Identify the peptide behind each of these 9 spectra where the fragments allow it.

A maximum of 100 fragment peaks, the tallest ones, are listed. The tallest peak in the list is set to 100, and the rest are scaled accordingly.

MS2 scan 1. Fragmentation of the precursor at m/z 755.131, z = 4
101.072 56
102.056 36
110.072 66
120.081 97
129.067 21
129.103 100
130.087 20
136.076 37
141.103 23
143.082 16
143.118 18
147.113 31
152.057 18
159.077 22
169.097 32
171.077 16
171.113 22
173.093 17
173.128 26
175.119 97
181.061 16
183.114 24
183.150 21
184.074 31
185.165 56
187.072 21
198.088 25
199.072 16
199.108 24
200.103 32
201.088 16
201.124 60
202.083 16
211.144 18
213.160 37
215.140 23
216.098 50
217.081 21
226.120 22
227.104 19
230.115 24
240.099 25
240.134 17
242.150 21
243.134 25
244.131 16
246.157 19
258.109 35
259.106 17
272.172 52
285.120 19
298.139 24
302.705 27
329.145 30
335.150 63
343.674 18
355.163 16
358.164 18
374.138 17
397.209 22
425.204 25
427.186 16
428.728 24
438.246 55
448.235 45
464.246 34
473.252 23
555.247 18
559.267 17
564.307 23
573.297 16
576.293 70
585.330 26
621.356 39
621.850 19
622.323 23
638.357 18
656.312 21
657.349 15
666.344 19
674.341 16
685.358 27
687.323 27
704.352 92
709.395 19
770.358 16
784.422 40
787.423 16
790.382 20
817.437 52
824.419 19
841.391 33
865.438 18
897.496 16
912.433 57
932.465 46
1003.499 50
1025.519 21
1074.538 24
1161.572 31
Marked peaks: y1 at 175.119 | y2 at 335.150 | y3 at 448.235 | y4 at 576.293 | y5 at 704.352 | y6 at 817.437 | y7 at 932.465 | y8 at 1003.499 | y9 at 1074.538 | y10 at 1161.572 | b2 at 200.103 | b6 at 685.358 | b7 at 784.422 | y4-NH3 at 559.267 | y5-NH3 at 687.323 | b5-NH3 at 555.247 | a6 at 657.349 | internal-GVS-H2O at 226.120 | internal-SAA at 230.115 | internal-GVS at 244.131 | internal-AAD at 258.109 | internal-SGN at 259.106 | internal-DEL at 358.164 | imm(Q) at 101.072 | imm(E) at 102.056
Assignment: AQKDELVLSGNSLEGVSQSAADIQQIC(cam)R selected as M+1, 0.98
Modifications: carbamidomethylation on C27

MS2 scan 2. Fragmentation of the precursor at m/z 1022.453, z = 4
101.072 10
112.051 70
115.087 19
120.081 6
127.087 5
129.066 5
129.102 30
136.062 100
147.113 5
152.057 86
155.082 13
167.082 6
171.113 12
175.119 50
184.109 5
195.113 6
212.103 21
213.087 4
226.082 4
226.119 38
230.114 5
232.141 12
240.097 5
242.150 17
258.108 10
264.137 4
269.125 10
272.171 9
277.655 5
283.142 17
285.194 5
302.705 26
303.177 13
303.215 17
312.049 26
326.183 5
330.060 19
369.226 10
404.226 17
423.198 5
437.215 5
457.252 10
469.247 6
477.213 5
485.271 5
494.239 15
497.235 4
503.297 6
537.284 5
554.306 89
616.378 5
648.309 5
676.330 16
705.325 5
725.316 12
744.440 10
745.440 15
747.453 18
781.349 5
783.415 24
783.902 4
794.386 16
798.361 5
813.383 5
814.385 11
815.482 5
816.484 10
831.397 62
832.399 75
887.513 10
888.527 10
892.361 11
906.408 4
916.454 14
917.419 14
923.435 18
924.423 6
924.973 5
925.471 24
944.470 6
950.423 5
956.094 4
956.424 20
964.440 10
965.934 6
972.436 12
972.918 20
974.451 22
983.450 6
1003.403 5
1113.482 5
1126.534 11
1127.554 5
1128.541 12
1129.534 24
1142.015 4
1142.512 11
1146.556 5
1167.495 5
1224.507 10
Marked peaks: none made
Assignment: not identified

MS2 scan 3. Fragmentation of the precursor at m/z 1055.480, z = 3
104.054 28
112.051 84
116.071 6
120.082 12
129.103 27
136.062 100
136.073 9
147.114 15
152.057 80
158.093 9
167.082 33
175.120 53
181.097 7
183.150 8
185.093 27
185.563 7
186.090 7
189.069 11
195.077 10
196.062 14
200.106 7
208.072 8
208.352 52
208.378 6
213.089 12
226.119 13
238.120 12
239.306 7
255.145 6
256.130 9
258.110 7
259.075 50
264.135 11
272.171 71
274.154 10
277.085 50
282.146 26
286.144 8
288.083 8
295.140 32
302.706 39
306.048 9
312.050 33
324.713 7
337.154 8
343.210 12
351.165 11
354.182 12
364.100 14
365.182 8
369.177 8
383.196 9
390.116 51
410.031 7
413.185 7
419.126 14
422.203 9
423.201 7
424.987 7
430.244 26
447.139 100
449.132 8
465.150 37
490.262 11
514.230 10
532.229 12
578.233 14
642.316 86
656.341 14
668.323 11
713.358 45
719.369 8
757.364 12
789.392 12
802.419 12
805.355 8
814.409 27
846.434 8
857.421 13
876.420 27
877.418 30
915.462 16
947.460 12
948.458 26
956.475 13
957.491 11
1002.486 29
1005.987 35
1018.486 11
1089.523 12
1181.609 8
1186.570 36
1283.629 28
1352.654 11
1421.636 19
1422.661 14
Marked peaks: none made
Assignment: unknown

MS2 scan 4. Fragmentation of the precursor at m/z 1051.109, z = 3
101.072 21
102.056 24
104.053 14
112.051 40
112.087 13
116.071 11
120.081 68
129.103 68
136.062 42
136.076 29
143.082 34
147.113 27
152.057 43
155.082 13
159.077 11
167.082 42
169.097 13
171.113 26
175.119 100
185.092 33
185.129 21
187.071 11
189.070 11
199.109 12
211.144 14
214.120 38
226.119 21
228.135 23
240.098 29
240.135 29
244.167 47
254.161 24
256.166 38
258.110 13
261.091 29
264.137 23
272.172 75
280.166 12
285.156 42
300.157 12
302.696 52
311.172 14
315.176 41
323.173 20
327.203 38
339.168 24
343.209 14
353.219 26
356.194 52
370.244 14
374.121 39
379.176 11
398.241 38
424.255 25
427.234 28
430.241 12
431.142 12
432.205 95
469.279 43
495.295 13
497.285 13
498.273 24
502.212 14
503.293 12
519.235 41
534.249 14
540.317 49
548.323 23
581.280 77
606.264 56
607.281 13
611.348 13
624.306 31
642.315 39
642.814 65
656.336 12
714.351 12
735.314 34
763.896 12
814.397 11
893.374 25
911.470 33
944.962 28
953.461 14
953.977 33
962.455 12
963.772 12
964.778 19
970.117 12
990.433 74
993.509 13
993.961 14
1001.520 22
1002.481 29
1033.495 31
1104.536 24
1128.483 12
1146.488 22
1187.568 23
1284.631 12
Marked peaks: none made
Assignment: no confident match

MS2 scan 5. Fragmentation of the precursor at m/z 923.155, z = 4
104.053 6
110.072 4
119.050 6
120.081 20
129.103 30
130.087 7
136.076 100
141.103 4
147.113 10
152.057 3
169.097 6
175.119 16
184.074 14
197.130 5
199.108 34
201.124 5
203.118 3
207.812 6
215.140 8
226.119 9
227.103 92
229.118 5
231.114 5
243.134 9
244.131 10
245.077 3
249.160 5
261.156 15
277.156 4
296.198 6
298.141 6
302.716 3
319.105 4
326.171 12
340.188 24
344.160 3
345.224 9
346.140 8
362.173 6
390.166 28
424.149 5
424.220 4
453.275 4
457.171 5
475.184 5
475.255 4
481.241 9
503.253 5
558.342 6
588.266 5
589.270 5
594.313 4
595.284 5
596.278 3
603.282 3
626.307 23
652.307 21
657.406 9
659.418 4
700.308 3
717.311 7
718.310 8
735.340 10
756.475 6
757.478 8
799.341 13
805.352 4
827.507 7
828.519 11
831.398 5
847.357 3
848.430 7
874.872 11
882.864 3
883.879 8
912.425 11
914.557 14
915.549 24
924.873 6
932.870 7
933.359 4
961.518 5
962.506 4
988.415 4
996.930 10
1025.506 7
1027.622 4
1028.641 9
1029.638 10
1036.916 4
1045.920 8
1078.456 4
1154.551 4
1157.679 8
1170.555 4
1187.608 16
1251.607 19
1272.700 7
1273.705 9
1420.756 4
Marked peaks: none made
Assignment: not identified

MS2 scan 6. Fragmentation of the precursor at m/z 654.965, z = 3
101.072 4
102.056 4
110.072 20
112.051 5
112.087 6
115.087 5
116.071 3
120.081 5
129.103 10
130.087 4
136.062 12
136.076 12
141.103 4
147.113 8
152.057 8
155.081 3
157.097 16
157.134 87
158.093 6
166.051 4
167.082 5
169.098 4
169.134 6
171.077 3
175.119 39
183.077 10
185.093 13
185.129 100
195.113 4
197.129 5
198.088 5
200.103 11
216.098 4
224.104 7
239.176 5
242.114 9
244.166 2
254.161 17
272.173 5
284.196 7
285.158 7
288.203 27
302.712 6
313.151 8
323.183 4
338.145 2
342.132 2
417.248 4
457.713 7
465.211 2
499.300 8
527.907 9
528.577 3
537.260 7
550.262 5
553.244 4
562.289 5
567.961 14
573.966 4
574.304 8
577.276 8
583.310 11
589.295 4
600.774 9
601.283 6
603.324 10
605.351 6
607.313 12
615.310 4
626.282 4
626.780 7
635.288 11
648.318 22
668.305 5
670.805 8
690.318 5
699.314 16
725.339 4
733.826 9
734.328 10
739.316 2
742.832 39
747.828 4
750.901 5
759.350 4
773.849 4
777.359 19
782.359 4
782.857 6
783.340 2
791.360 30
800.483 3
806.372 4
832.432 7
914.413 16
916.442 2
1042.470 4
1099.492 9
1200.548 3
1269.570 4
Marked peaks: y1 at 175.119 | y2 at 288.203 | y3 at 417.248 | y4 at 577.276 | y5 at 648.318 | y6 at 777.359 | y7 at 914.413 | y7 2+ at 457.713 | y8 at 1042.470 | y9 at 1099.492 | y9 2+ at 550.262 | y10 at 1200.548 | y10 2+ at 600.774 | b2 at 185.129 | b3 at 284.196 | y1-NH3 at 158.093 | y6-H2O at 759.350 | y11-H3PO4 at 1269.570 | y11-H3PO4 2+ at 635.288 | y12-H3PO4 2+ at 670.805 | y13-H3PO4 2+ at 699.314 | y13-H2O 2+ at 739.316 | y14-H3PO4 2+ at 742.832 | y15-H3PO4 2+ at 791.360 | a2 at 157.134 | internal-PS-CO at 157.097 | internal-PS-H2O at 167.082 | internal-VP-CO at 169.134 | internal-PS at 185.093 | internal-VP at 197.129 | internal-SGA-H2O at 198.088 | internal-SGA at 216.098 | internal-PSG-H2O at 224.104 | internal-PSG at 242.114 | internal-PSGA at 313.151 | internal-HEA at 338.145 | imm(Q) at 101.072 | imm(E) at 102.056 | imm(H) at 110.072 | imm(R-NH3) at 112.087 | y10 2+ isotope at 601.283
Assignment: AIVPSGAS(ph)TGQHEAC(cam)ELR, 0.98
Modifications: phosphorylation on S8 and carbamidomethylation on C15

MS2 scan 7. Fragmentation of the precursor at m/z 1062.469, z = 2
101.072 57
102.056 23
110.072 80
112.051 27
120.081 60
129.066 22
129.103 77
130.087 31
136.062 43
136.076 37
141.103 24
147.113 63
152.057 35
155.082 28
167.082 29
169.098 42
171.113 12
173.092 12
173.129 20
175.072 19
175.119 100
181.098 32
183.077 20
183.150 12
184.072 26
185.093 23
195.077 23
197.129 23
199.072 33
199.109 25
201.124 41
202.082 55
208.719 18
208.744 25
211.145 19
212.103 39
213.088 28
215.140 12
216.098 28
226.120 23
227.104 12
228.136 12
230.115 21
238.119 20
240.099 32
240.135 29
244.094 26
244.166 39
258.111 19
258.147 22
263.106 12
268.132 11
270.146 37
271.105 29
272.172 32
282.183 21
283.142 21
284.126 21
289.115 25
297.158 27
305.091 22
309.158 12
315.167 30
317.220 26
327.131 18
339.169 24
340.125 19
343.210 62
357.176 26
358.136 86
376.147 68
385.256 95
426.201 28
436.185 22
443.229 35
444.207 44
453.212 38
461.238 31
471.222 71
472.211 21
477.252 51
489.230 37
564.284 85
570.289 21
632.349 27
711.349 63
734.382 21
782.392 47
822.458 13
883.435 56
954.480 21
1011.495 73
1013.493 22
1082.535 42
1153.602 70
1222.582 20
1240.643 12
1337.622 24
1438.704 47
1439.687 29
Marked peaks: y1 at 147.113 | y3 at 317.220 | y4 at 477.252 | y5 at 564.284 | y6 at 711.349 | y7 at 782.392 | y8 at 883.435 | y9 at 954.480 | y10 at 1011.495 | y11 at 1082.535 | b2 at 175.072 | b3 at 289.115 | b4 at 376.147 | b5 at 489.230 | y1-H2O at 129.103 | y1-NH3 at 130.087 | y13-H3PO4 at 1222.582 | y14-H3PO4 at 1337.622 | b3-H2O at 271.105 | b4-H2O at 358.136 | b5-H2O at 471.222 | b5-NH3 at 472.211 | b6-H2O at 570.289 | a5 at 461.238 | precursor-H3PO4 2+ at 1013.493 | internal-GAT-H2O at 212.103 | internal-GAT at 230.115 | internal-NSL-H2O at 297.158 | internal-SC(cam)G at 305.091 | internal-NSL at 315.167 | imm(F) at 120.081
Assignment: SSNSLVTDS(ph)AAGATAFSC(cam)GLK, 0.75 / SSNSLVT(ph)DSAAGATAFSC(cam)GLK, 0.25
Positional isomers that this scan does not fully resolve.

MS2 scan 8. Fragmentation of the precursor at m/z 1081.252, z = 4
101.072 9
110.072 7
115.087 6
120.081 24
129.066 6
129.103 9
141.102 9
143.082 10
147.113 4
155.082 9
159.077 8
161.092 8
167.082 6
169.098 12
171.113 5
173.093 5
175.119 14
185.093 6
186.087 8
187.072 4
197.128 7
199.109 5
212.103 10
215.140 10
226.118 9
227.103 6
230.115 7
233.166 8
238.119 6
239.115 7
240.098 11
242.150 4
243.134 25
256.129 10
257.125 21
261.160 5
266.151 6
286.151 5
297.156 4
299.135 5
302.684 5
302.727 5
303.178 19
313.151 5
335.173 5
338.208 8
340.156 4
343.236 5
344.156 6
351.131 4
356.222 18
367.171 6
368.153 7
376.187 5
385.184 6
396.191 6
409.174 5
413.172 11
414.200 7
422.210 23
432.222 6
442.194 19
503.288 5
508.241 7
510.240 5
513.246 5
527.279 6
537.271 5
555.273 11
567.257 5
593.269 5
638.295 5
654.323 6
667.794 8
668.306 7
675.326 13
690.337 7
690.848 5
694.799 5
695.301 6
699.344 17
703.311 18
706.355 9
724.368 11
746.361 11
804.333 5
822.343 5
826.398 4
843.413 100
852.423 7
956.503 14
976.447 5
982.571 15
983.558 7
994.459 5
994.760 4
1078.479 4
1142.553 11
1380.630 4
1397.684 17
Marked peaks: none made
Assignment: no confident match

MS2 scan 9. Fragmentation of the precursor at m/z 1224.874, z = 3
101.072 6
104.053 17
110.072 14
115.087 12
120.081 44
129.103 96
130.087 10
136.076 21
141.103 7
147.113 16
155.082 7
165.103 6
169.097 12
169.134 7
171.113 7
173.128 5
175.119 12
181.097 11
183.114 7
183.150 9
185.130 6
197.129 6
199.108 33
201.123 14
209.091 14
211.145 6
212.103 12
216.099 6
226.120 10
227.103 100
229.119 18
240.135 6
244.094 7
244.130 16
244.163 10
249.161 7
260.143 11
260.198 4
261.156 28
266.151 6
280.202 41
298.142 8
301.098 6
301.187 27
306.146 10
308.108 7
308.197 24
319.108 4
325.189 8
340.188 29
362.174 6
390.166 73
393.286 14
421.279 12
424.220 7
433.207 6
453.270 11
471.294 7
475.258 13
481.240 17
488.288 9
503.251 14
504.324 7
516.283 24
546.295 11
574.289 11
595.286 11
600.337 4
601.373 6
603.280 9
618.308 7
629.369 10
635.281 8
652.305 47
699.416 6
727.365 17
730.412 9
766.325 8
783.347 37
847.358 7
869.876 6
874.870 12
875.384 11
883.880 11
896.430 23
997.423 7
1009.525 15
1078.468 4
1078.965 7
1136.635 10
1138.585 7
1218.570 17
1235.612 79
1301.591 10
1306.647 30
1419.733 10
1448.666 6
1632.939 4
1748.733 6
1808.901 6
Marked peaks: y1 at 147.113 | y2 at 261.156 | y3 at 424.220 | y4 at 481.240 | y5 at 595.286 | y5 2+ at 298.142 | y6 at 652.305 | y7 at 783.347 | y8 at 896.430 | y9 at 1009.525 | y11 at 1235.612 | y11 2+ at 618.308 | y12 at 1306.647 | y13 at 1419.733 | y16 at 1808.901 | b2 at 229.119 | b5 at 603.280 | b7 at 847.358 | y1-H2O at 129.103 | y1-NH3 at 130.087 | y2-NH3 at 244.130 | y6-NH3 at 635.281 | y7-NH3 at 766.325 | b11-H2O at 1301.591 | b12-H2O at 1448.666 | b15-H3PO4 2+ at 883.880 | b18-H3PO4 2+ at 1078.468 | a2 at 201.123 | internal-PEL at 340.188 | internal-PEY at 390.166 | internal-PELL at 453.270 | internal-PEYL at 503.251 | internal-PEYLA at 574.289 | imm(M) at 104.053 | imm(F) at 120.081 | imm(Y) at 136.076 | b18-H3PO4 2+ isotope at 1078.965
Assignment: LDMKDEDRTNTFC(cam)GT(ph)PEYLAPELLMGNGYNK, 0.85 / LDMKDEDRTNT(ph)FC(cam)GTPEYLAPELLMGNGYNK, 0.10
Positional isomers that this scan does not fully resolve.
Modifications: carbamidomethylation on C13 and phosphorylation on T15

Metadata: The sample is from Neurospora crassa. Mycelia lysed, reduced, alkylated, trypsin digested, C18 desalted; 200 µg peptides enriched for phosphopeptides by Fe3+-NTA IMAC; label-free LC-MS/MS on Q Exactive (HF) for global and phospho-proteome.